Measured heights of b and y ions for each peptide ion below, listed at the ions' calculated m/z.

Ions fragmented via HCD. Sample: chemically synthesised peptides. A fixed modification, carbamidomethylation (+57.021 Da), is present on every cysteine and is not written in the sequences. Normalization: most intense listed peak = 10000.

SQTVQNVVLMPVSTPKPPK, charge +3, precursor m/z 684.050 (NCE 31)
147.113   600 [y1], 216.098   4500 [b2],
244.166   700 [y2], 317.146   1600 [b3],
341.218   4099 [y3], 377.727   100 [y7(2+)],
416.214   300 [b4], 427.261   200 [y8(2+)],
469.313   100 [y4], 475.787   3601 [y9(2+)],
541.307   1100 [y10(2+)], 544.273   300 [b5],
566.366   1801 [y5], 597.849   200 [y11(2+)],
647.384   300 [y12(2+)], 658.315   600 [b6],
667.414   600 [y6], 753.939   200 [y14(2+)],
754.446   3000 [y7], 757.384   1200 [b7],
817.969   400 [y15(2+)], 853.514   800 [y8],
856.452   1000 [b8], 867.503   300 [y16(2+)],
918.027   300 [y17(2+)], 950.567   10000 [y9],
969.536   400 [b9], 1081.607   2500 [y10],
1194.692   2100 [y11], 1293.760   1500 [y12],
1392.828   200 [y13], 1506.871   200 [y14]

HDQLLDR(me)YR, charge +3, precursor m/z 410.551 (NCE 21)
175.119   200 [y1], 253.093   1200 [b2],
254.653   1801 [y3(2+)], 381.152   200 [b3],
425.251   400 [y6(2+)], 446.735   200 [b7(2+)],
489.280   3701 [y7(2+)], 494.236   400 [b4],
528.267   300 [b8(2+)], 546.793   10000 [y8(2+)],
607.320   200 [b5], 722.347   600 [b6]

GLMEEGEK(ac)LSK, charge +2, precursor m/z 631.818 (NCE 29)
147.113   1400 [y1], 171.113   3000 [b2],
234.145   2400 [y2], 302.153   1600 [b3],
347.229   1200 [y3], 431.196   800 [b4],
517.334   2000 [y4], 546.766   3000 [y9(2+)],
646.377   800 [y5], 703.398   7500 [y6],
746.303   200 [b7], 832.441   9102 [y7],
961.484   10000 [y8], 1092.524   5200 [y9]

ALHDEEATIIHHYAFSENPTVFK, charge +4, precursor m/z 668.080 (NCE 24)
147.113   1600 [y1], 185.128   2600 [b2],
294.181   1700 [y2], 296.179   2600 [y5(2+)],
322.187   700 [b3], 353.200   1300 [y6(2+)],
510.916   900 [b13(3+)], 534.595   4099 [b14(3+)],
583.618   2100 [b15(3+)], 591.350   10000 [y5],
601.646   800 [y15(3+)], 612.629   2200 [b16(3+)],
655.643   4199 [b17(3+)], 684.339   3000 [b12(2+)],
693.657   4399 [b18(3+)], 705.393   6099 [y6],
765.870   1100 [b13(2+)], 783.378   900 [y20(3+)],
788.881   1000 [y13(2+)], 801.389   5200 [b14(2+)],
829.064   1300 [y21(3+)], 834.436   2100 [y7],
845.423   2500 [y14(2+)], 867.384   1300 [b8],
874.923   3201 [b15(2+)], 901.965   1700 [y15(2+)],
918.439   1899 [b16(2+)], 921.468   3401 [y8],
952.489   1700 [y16(2+)], 982.961   2800 [b17(2+)],
988.007   700 [y17(2+)], 1039.982   1801 [b18(2+)],
1068.536   1400 [y9]

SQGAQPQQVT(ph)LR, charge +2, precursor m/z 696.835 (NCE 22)
175.119   300 [y1], 216.098   900 [b2],
273.119   400 [b3], 288.203   300 [y2],
344.156   700 [b4], 461.231   200 [y7(2+)],
469.217   600 [y3], 472.215   2000 [b5],
525.261   300 [y8(2+)], 568.285   300 [y4],
589.290   500 [y10(2+)], 653.319   200 [y11(2+)],
696.344   6201 [y5], 697.326   10000 [b7],
825.385   200 [b8], 921.455   4700 [y7],
924.453   500 [b9], 1049.514   300 [y8],
1120.551   200 [y9], 1177.573   700 [y10],
1218.551   200 [b11]

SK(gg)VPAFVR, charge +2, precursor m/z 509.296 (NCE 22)
175.119   300 [y1], 274.187   200 [y2],
330.177   2300 [b2], 421.256   100 [y3],
429.246   5400 [b3], 465.780   400 [y7(2+)],
492.293   200 [y4], 589.346   10000 [y5],
597.336   100 [b5], 688.414   5200 [y6],
744.404   100 [b6], 843.472   200 [b7]

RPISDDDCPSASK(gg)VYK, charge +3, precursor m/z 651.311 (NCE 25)
147.113   800 [y1], 254.161   300 [b2],
310.176   900 [y2], 367.245   1000 [b3],
400.183   2000 [b7(2+)], 405.229   300 [y6(2+)],
409.245   500 [y3], 454.277   300 [b4],
480.198   1899 [b8(2+)], 497.272   10000 [y8(2+)],
569.304   600 [b5], 572.240   800 [b10(2+)],
577.287   1801 [y9(2+)], 607.759   200 [b11(2+)],
684.331   1300 [b6], 738.414   2800 [y5],
799.358   6602 [b7], 809.452   2500 [y6],
821.878   700 [b14(2+)], 896.484   2600 [y7],
903.410   700 [b15(2+)], 959.389   7598 [b8],
993.536   8198 [y8], 1143.474   400 [b10],
1214.511   300 [b11], 1301.543   200 [b12]